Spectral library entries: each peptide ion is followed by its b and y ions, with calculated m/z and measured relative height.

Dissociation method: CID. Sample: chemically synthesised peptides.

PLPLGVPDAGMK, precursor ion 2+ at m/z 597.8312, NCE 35
211.144(6.0) = b2; 406.212(3.0) = y4; 421.281(3.0) = b4
478.302(1.0) = b5; 492.763(100.0) = y10²⁺; 549.305(2.0) = y11²⁺
577.371(5.0) = b6; 618.292(8.0) = y6; 717.360(2.0) = y7
774.381(10.0) = y8; 789.451(2.0) = b8; 887.466(1.0) = y9
984.518(29.0) = y10

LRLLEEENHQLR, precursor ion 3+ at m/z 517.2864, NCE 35
175.119(16.7) = y1; 270.192(10.4) = b2; 277.164(45.8) = y4²⁺
288.203(35.4) = y2; 334.185(41.7) = y5²⁺; 383.277(6.2) = b3
398.707(18.8) = y6²⁺; 416.262(100.0) = y3; 442.248(4.2) = b7²⁺
463.228(29.2) = y7²⁺; 496.361(31.2) = b4; 499.269(18.8) = b8²⁺
527.749(4.2) = y8²⁺; 553.320(75.0) = y4; 567.799(25.0) = b9²⁺
584.291(8.3) = y9²⁺; 625.403(85.4) = b5; 631.828(54.2) = b10²⁺
640.833(31.2) = y10²⁺; 667.363(35.4) = y5; 688.370(25.0) = b11²⁺
718.884(2.1) = y11²⁺; 754.446(66.7) = b6; 796.406(10.4) = y6
883.488(50.0) = b7; 925.449(4.2) = y7; 997.531(27.1) = b8

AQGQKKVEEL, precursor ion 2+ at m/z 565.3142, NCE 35
200.103(27.6) = b2; 257.124(7.9) = b3; 261.145(6.6) = y2
370.724(6.6) = b7²⁺; 373.226(2.6) = y6²⁺; 385.183(9.2) = b4
390.187(9.2) = y3; 435.246(17.1) = b8²⁺; 437.256(3.9) = y7²⁺
465.766(85.5) = y8²⁺; 489.255(6.6) = y4; 499.767(54.0) = b9²⁺
513.278(11.8) = b5; 529.796(30.3) = y9²⁺; 617.350(31.6) = y5
641.373(22.4) = b6; 740.441(43.4) = b7; 745.445(29.0) = y6
869.484(61.9) = b8; 873.504(6.6) = y7; 930.525(100.0) = y8
998.527(2.6) = b9

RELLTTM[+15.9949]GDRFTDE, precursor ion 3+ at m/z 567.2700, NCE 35
263.087(23.3) = y2; 364.135(7.0) = y3; 399.235(1.2) = b3
420.180(5.8) = y7²⁺; 431.229(5.8) = b7²⁺; 459.739(2.3) = b8²⁺
493.698(15.1) = y8²⁺; 511.203(11.6) = y4; 512.319(32.6) = b4
517.253(2.3) = b9²⁺; 544.222(9.3) = y9²⁺; 594.745(2.3) = y10²⁺
595.303(23.3) = b10²⁺; 613.367(5.8) = b5; 667.305(3.5) = y5
668.838(26.7) = b11²⁺; 714.414(7.0) = b6; 719.361(100.0) = b12²⁺
776.875(47.7) = b13²⁺; 782.332(3.5) = y6; 839.353(27.9) = y7
861.450(2.3) = b7; 986.388(4.7) = y8

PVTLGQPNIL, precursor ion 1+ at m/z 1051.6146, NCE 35
411.260(2.0) = b4; 456.282(17.0) = y4; 584.340(3.0) = y5
596.340(53.0) = b6; 641.362(4.0) = y6; 693.393(3.0) = b7
754.446(7.0) = y7; 807.436(16.0) = b8; 855.493(15.0) = y8
920.520(100.0) = b9

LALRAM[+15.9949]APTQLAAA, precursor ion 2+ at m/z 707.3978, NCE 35
345.213(1.0) = y4; 454.314(3.0) = b4; 473.272(1.0) = y5
525.351(2.0) = b5; 535.295(12.0) = b10²⁺; 574.320(1.0) = y6
591.837(35.0) = b11²⁺; 615.337(2.0) = y12²⁺; 627.355(100.0) = b12²⁺
650.856(2.0) = y13²⁺; 662.874(75.0) = b13²⁺; 671.372(14.0) = y7
672.386(10.0) = b6; 742.409(4.0) = y8; 743.423(13.0) = b7
889.445(2.0) = y9; 941.524(3.0) = b9; 960.482(3.0) = y10
1069.582(6.0) = b10; 1182.666(3.0) = b11

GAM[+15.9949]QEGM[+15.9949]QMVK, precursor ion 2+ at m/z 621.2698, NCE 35
246.181(10.0) = y2; 276.101(14.0) = b3; 377.222(12.0) = y3
404.160(8.0) = b4; 483.723(1.0) = y8²⁺; 505.280(17.0) = y4
533.202(33.0) = b5; 557.240(100.0) = y9²⁺; 590.224(23.0) = b6
592.759(4.0) = y10²⁺; 652.316(7.0) = y5; 709.337(82.0) = y6
737.259(8.0) = b7; 838.380(33.0) = y7; 865.318(8.0) = b8
966.438(37.0) = y8; 996.358(17.0) = b9; 1095.427(57.0) = b10

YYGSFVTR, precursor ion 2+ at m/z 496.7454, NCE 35
175.119(3.0) = y1; 276.167(4.0) = y2; 327.134(33.0) = b2
375.235(6.0) = y3; 384.155(4.0) = b3; 415.214(1.0) = y7²⁺
471.187(3.0) = b4; 522.303(8.0) = y4; 609.336(5.0) = y5
618.256(2.0) = b5; 666.357(100.0) = y6; 717.324(1.0) = b6
818.372(1.0) = b7; 829.420(5.0) = y7

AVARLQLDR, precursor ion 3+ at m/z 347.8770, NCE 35
171.113(7.0) = b2; 320.200(1.0) = b6²⁺; 400.741(1.0) = y6²⁺
436.259(100.0) = y7²⁺; 485.793(3.0) = y8²⁺

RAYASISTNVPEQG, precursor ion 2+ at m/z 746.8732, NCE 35
430.193(54.0) = y4; 462.246(2.0) = b4; 529.262(5.0) = y5
532.280(1.0) = b10²⁺; 549.278(2.0) = b5; 643.305(3.0) = y6
662.362(10.0) = b6; 709.357(12.0) = b13²⁺; 831.384(7.0) = y8
850.442(2.0) = b8; 964.485(5.0) = b9; 1063.553(100.0) = b10
1289.648(3.0) = b12

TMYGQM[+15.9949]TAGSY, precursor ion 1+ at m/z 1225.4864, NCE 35
453.180(1.1) = b4; 498.219(1.1) = y5; 581.239(6.5) = b5
645.255(23.9) = y6; 728.274(16.3) = b6; 773.313(4.3) = y7
829.322(16.3) = b7; 830.335(25.0) = y8; 900.359(52.2) = b8
957.380(26.1) = b9; 993.398(100.0) = y9; 1044.412(56.5) = b10
1124.439(3.3) = y10

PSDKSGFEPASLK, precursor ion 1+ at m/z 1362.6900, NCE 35
428.214(4.0) = b4; 515.319(35.0) = y5; 572.267(1.0) = b6
644.361(10.0) = y6; 719.336(9.0) = b7; 791.430(6.0) = y7
848.378(100.0) = b8; 935.483(43.0) = y9; 945.431(2.0) = b9
1016.468(23.0) = b10; 1063.578(99.0) = y10; 1103.500(22.0) = b11
1178.605(16.0) = y11; 1216.584(89.0) = b12; 1265.637(7.0) = y12